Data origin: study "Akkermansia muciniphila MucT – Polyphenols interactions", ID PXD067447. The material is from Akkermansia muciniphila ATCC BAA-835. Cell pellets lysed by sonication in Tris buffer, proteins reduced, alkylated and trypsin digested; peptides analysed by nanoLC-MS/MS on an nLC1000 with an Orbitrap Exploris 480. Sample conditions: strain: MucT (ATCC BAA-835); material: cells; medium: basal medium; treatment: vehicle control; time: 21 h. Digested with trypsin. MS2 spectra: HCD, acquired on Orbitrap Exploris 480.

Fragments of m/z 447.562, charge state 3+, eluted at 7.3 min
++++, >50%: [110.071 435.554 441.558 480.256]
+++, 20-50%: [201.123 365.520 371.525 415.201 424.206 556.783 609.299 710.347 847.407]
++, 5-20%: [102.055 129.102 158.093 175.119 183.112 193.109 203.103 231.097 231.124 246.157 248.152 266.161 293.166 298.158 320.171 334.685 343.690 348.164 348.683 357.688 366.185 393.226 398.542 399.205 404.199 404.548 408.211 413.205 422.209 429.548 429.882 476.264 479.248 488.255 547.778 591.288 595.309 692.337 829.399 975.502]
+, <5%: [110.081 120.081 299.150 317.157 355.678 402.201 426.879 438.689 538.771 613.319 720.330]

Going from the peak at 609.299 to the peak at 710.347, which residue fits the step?
Peak-to-peak difference 101.048; matches threonine (T), residue mass 101.048.

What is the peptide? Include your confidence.
EVHKHTESFAR
How sure: near certain

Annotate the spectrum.
y1 +R	175.119
y2 +A	246.157
y3 +F	393.226
y4 +S	480.256
y5 +E	609.299
y6 +T	710.347
y6^2	355.678
y7 +H	847.407
y7^2	424.206
y8 +K	975.502
y8^2	488.255
y9^2 +H	556.783
y9^3	371.525
y10^3 +V	404.548
y1-NH3	158.093
y5-H2O	591.288
y6-H2O	692.337
y7-H2O	829.399
y7-H2O^2	415.201
y8-H2O^2	479.248
y9-H2O^2	547.778
b3-H2O	348.164
b4-H2O	476.264
b5-H2O	613.319
b6-H2O^2	357.688
b7-H2O^2	422.209
a1	102.055
a2	201.123
precursor-H2O^3	441.558
TE-CO internal	203.103
TE internal	231.097
HK internal	266.161
immonium H	110.071
immonium F	120.081